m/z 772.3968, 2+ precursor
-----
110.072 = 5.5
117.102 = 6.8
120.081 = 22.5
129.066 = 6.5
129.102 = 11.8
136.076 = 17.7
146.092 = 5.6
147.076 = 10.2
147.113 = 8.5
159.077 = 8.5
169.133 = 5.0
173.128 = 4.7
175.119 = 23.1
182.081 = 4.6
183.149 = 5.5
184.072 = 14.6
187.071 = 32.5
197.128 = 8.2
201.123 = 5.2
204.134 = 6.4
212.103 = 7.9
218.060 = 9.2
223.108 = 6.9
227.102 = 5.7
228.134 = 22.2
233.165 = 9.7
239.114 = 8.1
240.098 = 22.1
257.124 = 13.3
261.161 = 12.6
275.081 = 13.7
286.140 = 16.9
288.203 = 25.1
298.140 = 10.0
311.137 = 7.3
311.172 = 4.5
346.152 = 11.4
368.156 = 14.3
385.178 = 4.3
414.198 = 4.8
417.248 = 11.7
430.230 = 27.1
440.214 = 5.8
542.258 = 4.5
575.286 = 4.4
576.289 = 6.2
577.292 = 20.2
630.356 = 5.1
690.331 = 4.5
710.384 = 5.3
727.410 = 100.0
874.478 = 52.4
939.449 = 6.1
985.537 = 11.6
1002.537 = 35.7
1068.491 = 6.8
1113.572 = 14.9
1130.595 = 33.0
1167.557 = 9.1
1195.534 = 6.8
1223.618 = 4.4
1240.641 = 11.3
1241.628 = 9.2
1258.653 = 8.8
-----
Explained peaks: 120.081 immonium F; 159.077 a2; 175.119 y1; 187.071 b2; 212.103 internal-PN; 228.134 internal-VQ; 257.124 internal-QQ; 286.140 b3; 288.203 y2; 311.172 internal-PNV; 414.198 b4; 417.248 y3; 440.214 internal-PNVE; 542.258 b5; 630.356 y5; 710.384 y6-NH3; 727.410 y6; 874.478 y7; 1002.537 y8; 1113.572 y9-NH3; 1130.595 y9; 1240.641 y10-H2O; 1241.628 y10-NH3; 1258.653 y10
Possible sequences:
#1 GEVQQQFPNVEIR, very strong
Mods: none | Theoretical neutral mass: 1542.7791 Da | Mass error: -0.0 ppm | Explained intensity: 56% | Cleavages seen: 10 of 12 | Observed mass: 1542.779 Da

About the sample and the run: Species listed for the study: Spodoptera frugiperda and Trichoplusia ni. The sample: strain: Sf21; material: cells; extract: tryptic peptides, high pH reversed-phase prefractionated; method: MaxQuant Andromeda peak list, HCD FTMS. Digestion: trypsin. The software merged each recognised isotope cluster into one peak at charge 1.